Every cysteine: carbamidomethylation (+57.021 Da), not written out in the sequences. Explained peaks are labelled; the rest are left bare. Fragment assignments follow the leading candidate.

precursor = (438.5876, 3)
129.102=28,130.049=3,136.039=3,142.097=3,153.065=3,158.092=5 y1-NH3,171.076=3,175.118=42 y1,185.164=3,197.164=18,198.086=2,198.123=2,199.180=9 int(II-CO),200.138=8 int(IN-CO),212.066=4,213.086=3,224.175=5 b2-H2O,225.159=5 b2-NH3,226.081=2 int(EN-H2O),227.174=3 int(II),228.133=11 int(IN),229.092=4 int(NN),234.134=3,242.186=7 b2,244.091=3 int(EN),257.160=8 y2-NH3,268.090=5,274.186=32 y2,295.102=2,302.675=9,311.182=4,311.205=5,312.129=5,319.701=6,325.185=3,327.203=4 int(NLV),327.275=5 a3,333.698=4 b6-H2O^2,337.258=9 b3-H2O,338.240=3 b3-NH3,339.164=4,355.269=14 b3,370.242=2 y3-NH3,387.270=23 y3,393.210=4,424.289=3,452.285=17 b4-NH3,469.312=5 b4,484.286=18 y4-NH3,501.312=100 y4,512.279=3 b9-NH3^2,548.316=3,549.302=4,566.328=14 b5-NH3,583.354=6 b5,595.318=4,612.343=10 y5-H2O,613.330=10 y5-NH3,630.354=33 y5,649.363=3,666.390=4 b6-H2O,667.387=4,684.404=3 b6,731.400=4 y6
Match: KIINNTENLVR
Match confidence: 99%
Other candidates: nothing close
Modified residues: none
Molecular formula: C56H100N18O18
Bond coverage: 9 of 10
Species: Homo sapiens
Residues whose order the peaks leave open: K1-I2

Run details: Sample: Homo sapiens. Fragmentation: HCD.